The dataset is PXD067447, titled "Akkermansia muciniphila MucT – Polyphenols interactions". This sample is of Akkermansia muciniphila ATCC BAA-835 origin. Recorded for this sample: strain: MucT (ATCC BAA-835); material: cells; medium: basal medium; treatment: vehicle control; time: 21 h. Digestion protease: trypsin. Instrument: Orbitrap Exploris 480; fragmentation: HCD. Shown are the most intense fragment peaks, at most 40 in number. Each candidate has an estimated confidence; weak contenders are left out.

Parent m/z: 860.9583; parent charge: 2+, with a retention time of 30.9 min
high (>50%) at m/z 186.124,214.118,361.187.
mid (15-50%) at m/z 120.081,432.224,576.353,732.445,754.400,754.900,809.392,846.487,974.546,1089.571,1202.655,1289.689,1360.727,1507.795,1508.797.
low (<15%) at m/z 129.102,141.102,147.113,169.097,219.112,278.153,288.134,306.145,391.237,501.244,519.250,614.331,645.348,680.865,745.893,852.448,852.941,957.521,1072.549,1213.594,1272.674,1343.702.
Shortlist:
1. NVFASIDQNGVGKLMK (99%)
PTMs: none
Monoisotopic mass: 1719.8978 Da
Cleavages seen: 12 of 15
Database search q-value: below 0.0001
Species: Akkermansia muciniphila
Neutral mass: 1719.902 Da
Order not fixed by the main ion series: N1-V2, G10-V11, G12-K13
Fragment annotation: 147.113 y1 | 278.153 y2 | 391.237 y3 | 576.353 y5 | 732.445 y7 | 846.487 y8 | 974.546 y9 | 1089.571 y10 | 1202.655 y11 | 1289.689 y12 | 645.348 y12^2+ | 1360.727 y13 | 680.865 y13^2+ | 1507.795 y14 | 754.400 y14^2+ | 214.118 b2 | 361.187 b3 | 432.224 b4 | 129.102 y1-18 | 957.521 y9-17 | 1072.549 y10-17 | 1343.702 y13-17 | 745.893 y14-17^2+ | 501.244 b5-18 | 614.331 b6-18 | 186.124 a2 | 852.448 parent-17^2+ | 219.112 internal FA | 288.134 internal FAS-18 | 306.145 internal FAS | 120.081 imm F | 754.900 y14^2+ isotope | 1508.797 y14 isotope